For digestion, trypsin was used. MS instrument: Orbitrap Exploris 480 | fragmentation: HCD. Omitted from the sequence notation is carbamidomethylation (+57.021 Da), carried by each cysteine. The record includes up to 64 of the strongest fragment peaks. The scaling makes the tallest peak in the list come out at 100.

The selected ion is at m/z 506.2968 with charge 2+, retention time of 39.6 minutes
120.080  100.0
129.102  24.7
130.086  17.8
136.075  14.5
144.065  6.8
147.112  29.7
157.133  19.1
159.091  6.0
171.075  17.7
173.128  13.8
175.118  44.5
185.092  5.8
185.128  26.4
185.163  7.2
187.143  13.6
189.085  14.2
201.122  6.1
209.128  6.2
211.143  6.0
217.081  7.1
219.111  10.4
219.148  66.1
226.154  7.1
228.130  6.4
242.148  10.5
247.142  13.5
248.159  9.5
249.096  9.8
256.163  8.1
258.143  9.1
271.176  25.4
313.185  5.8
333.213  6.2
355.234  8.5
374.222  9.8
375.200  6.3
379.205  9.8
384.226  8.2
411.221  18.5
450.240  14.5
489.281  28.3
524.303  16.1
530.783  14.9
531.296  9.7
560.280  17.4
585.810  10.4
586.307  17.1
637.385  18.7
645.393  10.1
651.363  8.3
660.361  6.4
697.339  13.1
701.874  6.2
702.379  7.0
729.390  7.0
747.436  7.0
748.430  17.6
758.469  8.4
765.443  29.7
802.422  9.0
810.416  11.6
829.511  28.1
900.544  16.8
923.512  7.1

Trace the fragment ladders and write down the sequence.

At charge 2+, a precursor m/z of 506.2968 gives a neutral mass of 1010.579 Da.

Stepping through the y ions from the C-terminus, beginning from water plus a proton (19.018):
y1 147.112: +128.094 = K
y2 248.159: +101.047 = T
y3 411.221: +163.062 = Y
y4 524.303: +113.082 = L/I
y5 637.385: +113.082 = L/I
y6 765.443: +128.058 = Q
Gap from the last y ion to MH+: 246.14 = a mass that would fit F + V

Stepping through the b ions from the N-terminus, beginning from a proton (1.007):
b2 247.142: +246.135 = a mass that would fit F + V
b3 375.200: +128.058 = Q

What the steps support is [246.135]QLLYTK; they leave the rest open. L = Leu or Ile.

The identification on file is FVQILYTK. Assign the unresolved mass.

FV weighs 246.137, for the gap of 246.135.
Total: 1010.580 Da calculated, 1010.579 Da from the precursor.

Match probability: 99%
Annotation: immonium F at 120.080; y1-H2O at 129.102; y1-NH3 at 130.086; immonium Y at 136.075; y1 at 147.112; a2 at 219.148; b2 at 247.142; y2 at 248.159; internal QIL at 355.234; y6-H2O 2+ at 374.222; b3 at 375.200; y3 at 411.221; y4 at 524.303; y5 at 637.385; y6-H2O at 747.436; y6 at 765.443